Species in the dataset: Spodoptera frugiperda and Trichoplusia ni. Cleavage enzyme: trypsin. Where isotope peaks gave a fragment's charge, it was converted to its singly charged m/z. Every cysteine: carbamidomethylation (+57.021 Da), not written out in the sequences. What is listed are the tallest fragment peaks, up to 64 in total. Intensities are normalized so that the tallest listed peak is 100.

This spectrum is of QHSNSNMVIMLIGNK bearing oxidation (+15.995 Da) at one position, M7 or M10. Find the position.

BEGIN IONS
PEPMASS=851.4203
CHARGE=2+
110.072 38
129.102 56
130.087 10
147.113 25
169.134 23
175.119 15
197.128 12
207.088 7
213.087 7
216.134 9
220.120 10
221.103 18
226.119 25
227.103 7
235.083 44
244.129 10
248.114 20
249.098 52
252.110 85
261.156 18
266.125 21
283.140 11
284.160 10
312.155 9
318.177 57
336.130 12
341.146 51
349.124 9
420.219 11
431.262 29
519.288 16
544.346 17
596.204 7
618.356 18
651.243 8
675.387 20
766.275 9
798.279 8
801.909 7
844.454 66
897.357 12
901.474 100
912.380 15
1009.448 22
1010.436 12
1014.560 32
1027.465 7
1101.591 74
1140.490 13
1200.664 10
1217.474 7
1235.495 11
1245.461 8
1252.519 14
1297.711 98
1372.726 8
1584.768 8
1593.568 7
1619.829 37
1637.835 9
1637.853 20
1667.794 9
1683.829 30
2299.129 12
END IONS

The fragment evidence, y6 at 675.387 and b9 at 1027.465, agrees with M7 but not with M10. Modification site M7, peptide QHSNSNM[+15.9949]VIMLIGNK.

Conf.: confident, 99%
Peaks accounted for: 318.177 y3, 129.102 y1-H2O, 249.098 b2-NH3, 110.072 Imm-H, 431.262 y4, 147.113 y1, 1009.448 b9-H2O, 266.125 b2, 675.387 y6, 248.114 b2-H2O, 261.156 y2, 544.346 y5, 1140.490 b10-H2O, 1010.436 b9-NH3, 897.357 b8-NH3, 336.130 b3-NH3, 244.129 y2-NH3, 130.087 y1-NH3, 1372.726 y13-CH4SO, 798.279 b7-NH3, 651.243 b6-NH3, 1027.465 b9